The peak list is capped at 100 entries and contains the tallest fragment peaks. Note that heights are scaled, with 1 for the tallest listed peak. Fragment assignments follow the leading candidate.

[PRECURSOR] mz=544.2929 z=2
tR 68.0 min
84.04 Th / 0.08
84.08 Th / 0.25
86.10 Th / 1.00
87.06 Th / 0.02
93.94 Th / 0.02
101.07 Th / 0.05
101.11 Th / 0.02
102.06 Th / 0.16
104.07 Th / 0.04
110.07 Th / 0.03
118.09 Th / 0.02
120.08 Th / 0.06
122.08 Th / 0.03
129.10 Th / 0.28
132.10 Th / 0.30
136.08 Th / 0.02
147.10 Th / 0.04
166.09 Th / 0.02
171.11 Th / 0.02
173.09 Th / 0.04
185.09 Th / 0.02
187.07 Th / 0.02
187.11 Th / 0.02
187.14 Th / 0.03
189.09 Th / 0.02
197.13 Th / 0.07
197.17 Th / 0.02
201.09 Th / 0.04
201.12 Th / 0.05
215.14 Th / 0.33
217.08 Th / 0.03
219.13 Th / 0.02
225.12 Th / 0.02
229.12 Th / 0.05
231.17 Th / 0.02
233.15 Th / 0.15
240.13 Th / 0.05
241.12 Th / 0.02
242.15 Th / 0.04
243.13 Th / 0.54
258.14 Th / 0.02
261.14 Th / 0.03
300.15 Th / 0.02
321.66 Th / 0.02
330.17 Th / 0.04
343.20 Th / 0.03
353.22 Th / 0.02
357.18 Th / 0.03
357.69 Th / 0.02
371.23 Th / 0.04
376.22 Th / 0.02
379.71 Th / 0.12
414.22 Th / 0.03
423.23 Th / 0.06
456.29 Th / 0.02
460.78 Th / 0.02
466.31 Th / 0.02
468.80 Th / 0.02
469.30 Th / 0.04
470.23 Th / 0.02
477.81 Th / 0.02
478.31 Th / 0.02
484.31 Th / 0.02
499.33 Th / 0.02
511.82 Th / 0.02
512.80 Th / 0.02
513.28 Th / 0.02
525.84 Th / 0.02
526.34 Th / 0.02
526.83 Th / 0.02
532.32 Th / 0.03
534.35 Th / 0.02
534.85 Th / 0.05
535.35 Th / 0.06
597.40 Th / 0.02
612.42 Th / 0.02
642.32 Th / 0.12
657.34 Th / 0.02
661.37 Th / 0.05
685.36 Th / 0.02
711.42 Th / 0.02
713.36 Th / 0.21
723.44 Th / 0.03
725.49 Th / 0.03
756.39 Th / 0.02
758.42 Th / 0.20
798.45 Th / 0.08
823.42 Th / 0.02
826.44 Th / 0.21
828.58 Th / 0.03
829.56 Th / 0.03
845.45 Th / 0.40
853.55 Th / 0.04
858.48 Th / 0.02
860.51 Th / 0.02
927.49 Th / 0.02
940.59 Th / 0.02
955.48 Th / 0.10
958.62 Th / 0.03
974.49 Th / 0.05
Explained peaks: 132.10 y1 +L | 376.22 y3 +PF | 532.32 y4 +R | 661.37 y5 +E | 758.42 y6 +P | 379.71 y6++ | 845.45 y7 +S | 423.23 y7++ | 974.49 y8 +E | 243.13 b2 +LE | 330.17 b3 +S | 414.22 y7-H2O++ | 225.12 b2-H2O | 470.23 b8-NH3++ | 215.14 a2 | 185.09 internal SP | 189.09 internal ES-CO | 217.08 internal ES | 84.04 imm(E-H2O) | 86.10 imm(L/I) | 102.06 imm(E) | 120.08 imm(F)
Ranking:
1. LESPERPFL (secure)
Chemical formula: C50H78N12O15
Calculated mass: 1086.5710 Da
Mass error: +0.3 ppm
Matched intensity: 52%
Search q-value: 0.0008
From protein: Phosphoglycerate kinase 1 (PGK1, P00558)
Neutral mass: 1086.571 Da
Order not fixed by the main ion series: P7-F8

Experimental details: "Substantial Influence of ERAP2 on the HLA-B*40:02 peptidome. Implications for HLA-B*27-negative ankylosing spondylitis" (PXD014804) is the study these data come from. Sample origin: Homo sapiens. Sample details: strain: HMy2.C1R transfected with HLA-B*40:02; material: B lymphoblastoid cells; extract: HLA class I-bound peptides (W6/32 immunoaffinity, acid elution). Was there a digestion step? No, the peptides were measured without protease treatment. Acquisition details: instrument Q Exactive, fragmentation HCD.